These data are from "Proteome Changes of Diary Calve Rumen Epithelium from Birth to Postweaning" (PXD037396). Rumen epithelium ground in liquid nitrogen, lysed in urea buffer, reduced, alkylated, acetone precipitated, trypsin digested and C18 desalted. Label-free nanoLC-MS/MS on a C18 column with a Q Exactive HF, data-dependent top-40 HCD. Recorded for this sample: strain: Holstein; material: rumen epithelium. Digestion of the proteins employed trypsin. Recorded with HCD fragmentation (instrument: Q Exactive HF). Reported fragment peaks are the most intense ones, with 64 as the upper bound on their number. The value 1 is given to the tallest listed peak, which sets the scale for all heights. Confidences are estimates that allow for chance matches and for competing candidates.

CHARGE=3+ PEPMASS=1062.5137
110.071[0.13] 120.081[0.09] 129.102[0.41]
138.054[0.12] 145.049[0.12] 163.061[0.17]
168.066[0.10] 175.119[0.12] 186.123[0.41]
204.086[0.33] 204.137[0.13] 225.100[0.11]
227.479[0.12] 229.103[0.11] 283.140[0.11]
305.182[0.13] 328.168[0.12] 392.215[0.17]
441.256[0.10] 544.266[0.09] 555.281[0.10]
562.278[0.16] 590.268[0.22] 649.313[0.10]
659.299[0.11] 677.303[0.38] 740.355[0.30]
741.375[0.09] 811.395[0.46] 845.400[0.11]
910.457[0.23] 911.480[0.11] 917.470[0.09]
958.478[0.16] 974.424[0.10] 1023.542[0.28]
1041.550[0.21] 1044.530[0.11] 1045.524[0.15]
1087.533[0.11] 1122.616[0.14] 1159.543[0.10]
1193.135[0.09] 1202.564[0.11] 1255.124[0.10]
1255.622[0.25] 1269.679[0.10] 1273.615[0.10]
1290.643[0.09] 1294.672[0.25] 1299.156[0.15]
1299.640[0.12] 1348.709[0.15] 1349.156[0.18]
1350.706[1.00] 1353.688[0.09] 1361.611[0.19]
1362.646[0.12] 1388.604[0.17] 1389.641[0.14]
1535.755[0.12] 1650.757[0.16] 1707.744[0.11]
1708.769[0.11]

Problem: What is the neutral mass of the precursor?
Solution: A neutral mass of 3184.519 Da follows from (m/z − 1.00728) × 3.

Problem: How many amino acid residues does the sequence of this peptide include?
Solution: It contains 30 residues.

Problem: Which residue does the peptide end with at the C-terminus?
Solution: Lysine, written K.

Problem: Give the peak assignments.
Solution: y2 +GK at 204.137; y3 +T at 305.182; y4 +S at 392.215; y5 +Y at 555.281; y7 +GQ at 740.355; y8 +A at 811.395; y9 +V at 910.457; y10 +L at 1023.542; y11 +V at 1122.616; y13 +PM at 1350.706; y24^2+ at 1255.124; b5 at 590.268; b6 +S at 677.303; b8 +PA at 845.400; b9 +L at 958.478; b10 +E at 1087.533; b10^2+ at 544.266; b11 +D at 1202.564; b13 +AD at 1388.604; b16 +FDG at 1707.744; y1-18 at 129.102; y2-18 at 186.123; b6-18 at 659.299; a5 at 562.278; a6 at 649.313; internal HS at 225.100; internal PMV at 328.168; internal PMVL at 441.256; imm(H) at 110.071; imm(F) at 120.081; y24^2+ M+1 at 1255.622

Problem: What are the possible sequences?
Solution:
#1 FGTFHSPALEDADFDGKPMVLVAGQYSTGK [firm, 99%]